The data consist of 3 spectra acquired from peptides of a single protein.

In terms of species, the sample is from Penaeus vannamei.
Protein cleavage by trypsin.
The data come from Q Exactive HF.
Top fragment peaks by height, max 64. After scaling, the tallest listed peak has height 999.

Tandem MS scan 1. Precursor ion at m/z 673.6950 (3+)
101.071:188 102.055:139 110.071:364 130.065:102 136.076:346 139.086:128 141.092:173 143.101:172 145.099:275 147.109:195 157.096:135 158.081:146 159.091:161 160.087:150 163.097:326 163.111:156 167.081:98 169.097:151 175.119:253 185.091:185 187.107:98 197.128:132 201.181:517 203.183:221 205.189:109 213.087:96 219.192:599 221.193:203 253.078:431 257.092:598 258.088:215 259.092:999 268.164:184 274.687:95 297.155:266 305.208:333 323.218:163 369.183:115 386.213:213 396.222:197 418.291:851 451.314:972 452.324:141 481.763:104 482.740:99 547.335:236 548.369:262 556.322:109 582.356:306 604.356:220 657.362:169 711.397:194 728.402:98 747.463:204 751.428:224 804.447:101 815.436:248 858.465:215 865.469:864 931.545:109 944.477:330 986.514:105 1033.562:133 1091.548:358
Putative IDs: {"(itraq8)-IEGFNPAQFEMK(itraq8)": "99%"}
Peak annotations: 101.071 Q immonium, 102.055 E immonium, 297.155 internal PAQ, 418.291 b1+, 451.314 y1+, 547.335 b2+, 582.356 y2+, 604.356 b3+, 711.397 y3+, 751.428 b4+, 858.465 y4+, 865.469 b5+, 986.514 y5+, 1033.562 b7+

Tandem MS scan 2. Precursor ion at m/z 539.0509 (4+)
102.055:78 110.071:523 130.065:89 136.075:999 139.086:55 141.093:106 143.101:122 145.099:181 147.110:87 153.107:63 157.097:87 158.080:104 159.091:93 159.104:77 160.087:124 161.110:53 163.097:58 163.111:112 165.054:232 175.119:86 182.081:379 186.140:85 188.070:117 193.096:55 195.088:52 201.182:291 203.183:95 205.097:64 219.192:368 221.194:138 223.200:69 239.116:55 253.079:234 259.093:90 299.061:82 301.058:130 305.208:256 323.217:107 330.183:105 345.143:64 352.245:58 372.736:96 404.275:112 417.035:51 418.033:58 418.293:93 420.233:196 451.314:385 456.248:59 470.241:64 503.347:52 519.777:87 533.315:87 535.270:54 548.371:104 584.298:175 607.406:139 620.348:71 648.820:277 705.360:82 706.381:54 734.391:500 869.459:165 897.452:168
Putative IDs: {"(itraq8)-RDESFVEELHGVK(itraq8)": "98%"}
Peak annotations: 102.055 E immonium, 110.071 H immonium, 372.736 y4++, 451.314 y1+, 470.241 b5++, 519.777 b6++, 535.270 b11+++, 584.298 b7++, 607.406 y3+, 648.820 b8++, 705.360 b9++

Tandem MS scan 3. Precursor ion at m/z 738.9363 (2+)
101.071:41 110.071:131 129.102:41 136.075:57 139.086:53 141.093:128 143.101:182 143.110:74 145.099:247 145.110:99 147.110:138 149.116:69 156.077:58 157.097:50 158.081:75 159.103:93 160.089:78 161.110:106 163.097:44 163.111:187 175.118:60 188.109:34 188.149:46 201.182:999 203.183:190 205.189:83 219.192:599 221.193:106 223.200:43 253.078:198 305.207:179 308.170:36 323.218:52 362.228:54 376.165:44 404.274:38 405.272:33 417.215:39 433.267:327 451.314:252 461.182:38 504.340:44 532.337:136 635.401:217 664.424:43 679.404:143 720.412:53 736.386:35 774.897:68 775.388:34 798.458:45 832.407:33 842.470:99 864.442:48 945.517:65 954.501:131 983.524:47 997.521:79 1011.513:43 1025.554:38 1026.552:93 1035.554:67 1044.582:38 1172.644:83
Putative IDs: {"(itraq8)-QVFYPSK(itraq8)": "90%"}
Peak annotations: 101.071 Q immonium, 136.075 Y immonium, 405.272 a1+, 433.267 b1+, 451.314 y1+, 504.340 a2+, 532.337 b2+, 635.401 y3+, 679.404 b3+, 798.458 y4+, 842.470 b4+, 945.517 y5+, 1026.552 b6+, 1044.582 y6+

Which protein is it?
Prolyl endopeptidase (C7M84_022428, A0A423U6S1).

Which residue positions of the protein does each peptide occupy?
RDESFVEELHGVK (58-70), IEGFNPAQFEMK (470-481), QVFYPSK (482-488).

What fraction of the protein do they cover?
Coverage = 32/673 residues = 5%.